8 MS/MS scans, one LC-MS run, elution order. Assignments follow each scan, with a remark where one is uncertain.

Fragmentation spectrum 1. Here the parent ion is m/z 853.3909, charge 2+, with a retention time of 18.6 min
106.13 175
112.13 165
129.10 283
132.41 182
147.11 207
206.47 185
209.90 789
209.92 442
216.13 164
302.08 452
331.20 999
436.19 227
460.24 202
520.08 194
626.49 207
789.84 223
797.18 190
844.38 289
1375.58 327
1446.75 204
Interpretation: KADDEEEAKTEEPSK
Est. probability: 60%
What each peak is:
y1-H2O: 129.10
y1: 147.11
y2-H2O: 216.13
y3: 331.20
y4: 460.24
precursor-H2O(2+): 844.38
b12: 1375.58

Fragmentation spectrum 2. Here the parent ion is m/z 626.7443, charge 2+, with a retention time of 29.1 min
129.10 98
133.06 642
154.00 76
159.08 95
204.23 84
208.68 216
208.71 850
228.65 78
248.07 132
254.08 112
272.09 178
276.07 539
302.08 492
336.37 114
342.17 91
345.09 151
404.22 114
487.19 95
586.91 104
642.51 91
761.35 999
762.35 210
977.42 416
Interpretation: DC[+57.0215]SEPMEEAGK
Est. probability: 90%
Error: -0.6 ppm
Intensity explained: 43%
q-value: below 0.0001
Order not fixed by the main ion series: D1-C2, S3-E4, P5-E7, E8-K11
What each peak is:
y1-H2O: 129.10
a2: 248.07
b2: 276.07
b3-H2O: 345.09
y4: 404.22
internal EPME: 487.19
y7: 761.35
y9: 977.42

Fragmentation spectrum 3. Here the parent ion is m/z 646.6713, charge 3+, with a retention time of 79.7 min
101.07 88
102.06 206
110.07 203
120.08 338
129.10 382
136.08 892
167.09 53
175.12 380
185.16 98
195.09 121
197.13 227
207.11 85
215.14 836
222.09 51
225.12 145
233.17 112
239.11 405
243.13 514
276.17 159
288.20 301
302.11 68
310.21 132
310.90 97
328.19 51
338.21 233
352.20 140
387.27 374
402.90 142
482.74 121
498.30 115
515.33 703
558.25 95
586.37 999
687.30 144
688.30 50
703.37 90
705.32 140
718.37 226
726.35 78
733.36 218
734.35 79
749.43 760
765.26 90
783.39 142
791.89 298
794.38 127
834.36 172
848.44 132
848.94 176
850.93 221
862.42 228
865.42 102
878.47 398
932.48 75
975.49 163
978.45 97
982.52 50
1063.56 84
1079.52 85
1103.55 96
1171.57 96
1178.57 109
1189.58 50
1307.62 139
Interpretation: ELIFKEDGQEYAQVLR
Est. probability: 99%
Error: +1.4 ppm
Intensity explained: 65%
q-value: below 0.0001
Order not fixed by the main ion series: E1-L2
What each peak is:
imm. Q: 101.07
a1: 102.06
imm. F: 120.08
imm. Y: 136.08
y1: 175.12
a2: 215.14
b2-H2O: 225.12
b2: 243.13
internal FK: 276.17
y2: 288.20
b3-H2O: 338.21
y3: 387.27
y4-NH3: 498.30
y4: 515.33
y5: 586.37
y12(2+): 718.37
y6: 749.43
y13-NH3(2+): 783.39
y13(2+): 791.89
y14(2+): 848.44
y14(2+) 13C: 848.94
y7: 878.47
b8: 932.48
y9: 1063.56
b10-H2O: 1171.57
y10: 1178.57
b10: 1189.58
y11: 1307.62
Looks chimeric with: THLAEFHQIEGLIC[+57.0215]DR, 3+, precursor 646.99. Ions: b2 239.11, b3 352.20, y6 733.36, y8 975.49, y9 1103.55

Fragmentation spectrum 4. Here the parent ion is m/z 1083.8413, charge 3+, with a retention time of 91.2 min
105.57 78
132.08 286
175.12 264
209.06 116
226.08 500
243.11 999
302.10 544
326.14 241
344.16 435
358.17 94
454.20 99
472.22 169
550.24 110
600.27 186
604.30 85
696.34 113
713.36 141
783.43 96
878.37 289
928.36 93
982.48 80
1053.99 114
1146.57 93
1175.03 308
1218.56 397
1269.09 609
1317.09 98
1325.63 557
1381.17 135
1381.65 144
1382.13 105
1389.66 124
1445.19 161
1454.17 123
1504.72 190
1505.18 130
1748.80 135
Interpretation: NQTQQLTSGANGSTLSHGLAEYIAQEEMDR
Est. probability: 90%
Error: +0.5 ppm
Intensity explained: 68%
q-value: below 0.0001
Order not fixed by the main ion series: N1-Q2, G9-N11, G12-L15, S16-I23, A24-D29
What each peak is:
y1: 175.12
b2-NH3: 226.08
b2: 243.11
b3-H2O: 326.14
b3: 344.16
internal QTQ: 358.17
b4-H2O: 454.20
b4: 472.22
b5: 600.27
b6-NH3: 696.34
b6: 713.36
y7: 878.37
y19(2+): 1053.99
y22(2+): 1175.03
y23(2+): 1218.56
y24(2+): 1269.09
y25(2+): 1325.63
y26(2+): 1389.66
y15: 1748.80

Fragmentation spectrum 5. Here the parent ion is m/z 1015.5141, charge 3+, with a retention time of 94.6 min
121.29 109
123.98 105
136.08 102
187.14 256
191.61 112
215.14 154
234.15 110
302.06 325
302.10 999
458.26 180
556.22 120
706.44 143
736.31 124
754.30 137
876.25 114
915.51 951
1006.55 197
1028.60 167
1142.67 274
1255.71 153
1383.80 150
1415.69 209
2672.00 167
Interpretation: ITSNEEMEVAHSGQYLLNLPIKVDESK
Est. probability: 60%
What each peak is:
imm. Y: 136.08
a2: 187.14
b2: 215.14
y2: 234.15
y8(2+): 458.26
y8: 915.51
y18(2+): 1006.55
y9: 1028.60
y11: 1255.71
y25(2+): 1415.69

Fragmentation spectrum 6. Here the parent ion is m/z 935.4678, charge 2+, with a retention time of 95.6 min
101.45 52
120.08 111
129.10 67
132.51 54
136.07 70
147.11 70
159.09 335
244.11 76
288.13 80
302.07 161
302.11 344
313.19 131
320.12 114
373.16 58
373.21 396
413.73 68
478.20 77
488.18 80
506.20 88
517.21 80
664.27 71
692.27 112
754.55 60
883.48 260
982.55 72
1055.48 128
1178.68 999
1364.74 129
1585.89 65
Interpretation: DFGWGEPVVSGPVGLPEK
Est. probability: 90%
Error: -5.2 ppm
Intensity explained: 75%
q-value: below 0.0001
Order not fixed by the main ion series: D1-G3, G5-E6, P7-V8, S10-L15, P16-E17
What each peak is:
imm. F: 120.08
y1-H2O: 129.10
y1: 147.11
imm. W: 159.09
internal GW: 244.11
b3-H2O: 302.11
b3: 320.12
y3: 373.21
a4: 478.20
b4: 506.20
a6: 664.27
b6: 692.27
y9: 883.48
y10: 982.55
y12: 1178.68
y14: 1364.74

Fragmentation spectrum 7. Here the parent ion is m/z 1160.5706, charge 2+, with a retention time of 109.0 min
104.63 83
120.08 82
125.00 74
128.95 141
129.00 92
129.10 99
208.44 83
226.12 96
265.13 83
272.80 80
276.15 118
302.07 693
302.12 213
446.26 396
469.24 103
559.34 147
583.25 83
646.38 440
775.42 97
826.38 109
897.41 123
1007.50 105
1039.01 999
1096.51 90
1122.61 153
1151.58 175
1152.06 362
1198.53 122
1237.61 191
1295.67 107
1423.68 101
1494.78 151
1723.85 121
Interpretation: KDPQQNDASVDSFLESLGLEK
Est. probability: 99%
Error: +1.6 ppm
Intensity explained: 70%
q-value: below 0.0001
Order not fixed by the main ion series: P3-Q4, N6-D7, S9-V10, S12-L14, G18-L19, E20-K21
What each peak is:
imm. F: 120.08
y1-H2O: 129.10
b2-H2O: 226.12
y2: 276.15
y4: 446.26
b4: 469.24
y5: 559.34
internal PQQND: 583.25
y6: 646.38
y7: 775.42
b7: 826.38
b8: 897.41
y19(2+): 1039.01
y20(2+): 1096.51
y10: 1122.61
precursor-H2O(2+): 1151.58
precursor-NH3(2+): 1152.06
b11: 1198.53
y11: 1237.61
y14: 1494.78
y16: 1723.85

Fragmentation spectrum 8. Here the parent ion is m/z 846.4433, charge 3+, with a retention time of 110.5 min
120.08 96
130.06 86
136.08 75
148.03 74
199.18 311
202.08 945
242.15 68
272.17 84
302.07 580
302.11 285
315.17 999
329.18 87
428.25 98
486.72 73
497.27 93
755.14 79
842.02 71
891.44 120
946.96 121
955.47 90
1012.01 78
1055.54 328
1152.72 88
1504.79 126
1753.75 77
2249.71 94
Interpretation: SNLLSIQYNPIDEIIKQEYEK
Est. probability: 90%
Error: +0.8 ppm
Intensity explained: 60%
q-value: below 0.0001
Order not fixed by the main ion series: S1-N2, Y8-N9, P10-K21
What each peak is:
imm. Y: 136.08
b2: 202.08
internal IQ: 242.15
b3: 315.17
b4: 428.25
b5-H2O: 497.27
y14(2+): 891.44
y15-NH3(2+): 946.96
y15(2+): 955.47
y16(2+): 1012.01
y17(2+): 1055.54
y12: 1504.79

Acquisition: Sample organism: Arabidopsis thaliana. The sample: strain: Columbia-0; genotype: wild type. The sample was digested using trypsin. Acquisition: HCD on Q Exactive HF.